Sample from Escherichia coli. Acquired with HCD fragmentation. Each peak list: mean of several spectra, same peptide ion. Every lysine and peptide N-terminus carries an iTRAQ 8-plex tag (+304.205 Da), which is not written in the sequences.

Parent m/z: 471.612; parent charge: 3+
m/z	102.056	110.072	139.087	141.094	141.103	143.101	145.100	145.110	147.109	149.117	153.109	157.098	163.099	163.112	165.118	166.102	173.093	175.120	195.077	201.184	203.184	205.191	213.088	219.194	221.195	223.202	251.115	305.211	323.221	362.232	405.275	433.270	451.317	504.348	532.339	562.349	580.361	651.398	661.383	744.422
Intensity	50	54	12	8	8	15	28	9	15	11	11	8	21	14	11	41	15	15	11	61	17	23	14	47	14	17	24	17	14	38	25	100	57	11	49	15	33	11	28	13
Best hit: GAVETAEK
Conf.: 99%
Alternative assignments: n/a
PTMs: only the fixed ones
Cleavages seen: 7 of 7
From protein: Pyruvate kinase I (pykF, P0AD61)
Annotation:
b2: 433.270
y1: 451.317
imm. E: 102.056
b3: 532.339
b1: 362.232
y2: 580.361
b4: 661.383
a2: 405.275
whole tag: 305.211
y2-H2O: 562.349
b5-H2O: 744.422
y3: 651.398
a3: 504.348